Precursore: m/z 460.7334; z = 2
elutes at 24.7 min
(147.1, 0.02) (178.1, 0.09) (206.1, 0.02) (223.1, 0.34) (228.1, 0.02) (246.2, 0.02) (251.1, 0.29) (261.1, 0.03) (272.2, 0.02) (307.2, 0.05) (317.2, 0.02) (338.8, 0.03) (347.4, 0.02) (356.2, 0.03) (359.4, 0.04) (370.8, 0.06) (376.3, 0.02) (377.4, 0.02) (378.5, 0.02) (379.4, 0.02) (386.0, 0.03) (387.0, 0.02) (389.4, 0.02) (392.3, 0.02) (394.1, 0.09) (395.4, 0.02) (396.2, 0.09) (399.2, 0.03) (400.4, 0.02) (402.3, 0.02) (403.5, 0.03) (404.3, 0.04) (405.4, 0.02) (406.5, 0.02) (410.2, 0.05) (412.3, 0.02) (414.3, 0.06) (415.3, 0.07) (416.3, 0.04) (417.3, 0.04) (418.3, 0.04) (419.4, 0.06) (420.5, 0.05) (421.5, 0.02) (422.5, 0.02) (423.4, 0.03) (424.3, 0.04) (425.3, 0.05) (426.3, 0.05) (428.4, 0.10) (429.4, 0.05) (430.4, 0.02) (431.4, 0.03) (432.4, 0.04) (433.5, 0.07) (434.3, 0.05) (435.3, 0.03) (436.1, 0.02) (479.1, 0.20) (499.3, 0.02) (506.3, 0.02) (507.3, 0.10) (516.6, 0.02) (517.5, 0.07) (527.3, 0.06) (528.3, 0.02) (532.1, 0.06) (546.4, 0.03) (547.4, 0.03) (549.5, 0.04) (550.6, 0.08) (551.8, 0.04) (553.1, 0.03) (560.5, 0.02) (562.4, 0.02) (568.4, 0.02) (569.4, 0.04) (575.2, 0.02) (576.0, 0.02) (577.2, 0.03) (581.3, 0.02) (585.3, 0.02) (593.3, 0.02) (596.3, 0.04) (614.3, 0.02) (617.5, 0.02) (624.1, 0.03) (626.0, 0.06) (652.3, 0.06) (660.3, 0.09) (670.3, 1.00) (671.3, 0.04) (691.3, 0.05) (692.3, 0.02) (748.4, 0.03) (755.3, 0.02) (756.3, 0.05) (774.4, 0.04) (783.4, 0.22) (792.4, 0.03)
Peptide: HIYLSC[+57.0215]K [almost certain, 99%]
Modified residues: carbamidomethylation on C6; Backbone bonds with an ion: 6 of 6; Precursor neutral mass: 919.452 Da; Stretches of unproven order: none
Interpreted peaks: 147.1 [y1], 223.1 [a2], 251.1 [b2], 394.1 [y3], 396.2 [b3-H2O], 414.3 [b3], 507.3 [y4], 527.3 [b4], 528.3 [b4 13C], 596.3 [b5-H2O], 614.3 [b5], 652.3 [y5-H2O], 670.3 [y5], 671.3 [y5 13C], 756.3 [b6-H2O], 774.4 [b6], 783.4 [y6]

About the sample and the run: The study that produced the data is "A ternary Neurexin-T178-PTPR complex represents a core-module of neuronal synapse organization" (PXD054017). Organisms in this study: Mus musculus and Rattus norvegicus. Experimental condition: material: brain membrane fraction; treatment: affinity purification with anti-PTPRS; method: Orbitrap Elite, CID top10. The protein sample was treated with trypsin for digestion. Method used for fragmentation: CID. Fragment masses are of low resolution, good to about 0.5 m/z.